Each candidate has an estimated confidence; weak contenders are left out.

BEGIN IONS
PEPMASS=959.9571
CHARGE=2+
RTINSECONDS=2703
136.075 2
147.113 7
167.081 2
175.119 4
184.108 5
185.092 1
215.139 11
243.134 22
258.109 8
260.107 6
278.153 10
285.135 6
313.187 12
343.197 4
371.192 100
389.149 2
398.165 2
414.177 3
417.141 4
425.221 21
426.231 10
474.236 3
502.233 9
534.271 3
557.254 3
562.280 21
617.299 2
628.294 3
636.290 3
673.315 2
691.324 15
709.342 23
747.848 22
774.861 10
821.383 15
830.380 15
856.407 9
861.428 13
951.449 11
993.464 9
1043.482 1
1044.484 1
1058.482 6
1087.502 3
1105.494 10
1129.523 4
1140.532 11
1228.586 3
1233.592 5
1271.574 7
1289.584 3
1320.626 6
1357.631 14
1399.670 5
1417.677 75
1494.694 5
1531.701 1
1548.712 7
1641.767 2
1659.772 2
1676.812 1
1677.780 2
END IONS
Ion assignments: 147.11 y1; 278.15 y2; 425.22 y3; 562.28 y4; 691.32 y5; 861.43 y7; 1105.49 y9; 1233.59 y10; 617.30 y10++; 1320.63 y11; 1417.68 y12; 709.34 y12++; 1548.71 y13; 774.86 y13++; 243.13 b2; 371.19 b3; 502.23 b4; 1058.48 b9; 1129.52 b10; 1228.59 b11; 1357.63 b12; 1494.69 b13; 747.85 b13++; 1641.77 b14; 821.38 b14++; 673.32 y5-H2O; 1399.67 y12-H2O; 1531.70 y13-NH3; 830.38 y14-NH3++; 215.14 a2; 343.20 a3; 474.24 a4; 951.45 precursor-NH3++; 167.08 int. PS-H2O; 185.09 int. PS; 258.11 int. EQ; 260.11 int. QM; 285.14 int. HF; 313.19 int. PSK; 389.15 int. EQM; 414.18 int. EHF; 557.25 int. PSKED; 628.29 int. PSKEDA
Candidate peptides:
1) LEQMPSKEDAVEHFMK 99%
Elemental formula: C83H131N21O27S2
Precursor error: +1.7 ppm
Cleavages seen: 13 of 15
Taxon: Mus musculus

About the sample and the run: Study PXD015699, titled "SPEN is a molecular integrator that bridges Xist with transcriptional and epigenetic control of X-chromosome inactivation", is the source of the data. Sample source (organism): Mus musculus. Sample conditions: material: nuclear extract; extract: GFP-trap immunoprecipitate. Enzymatic digestion was performed using trypsin. Run on Q Exactive HF-X, fragmented with HCD.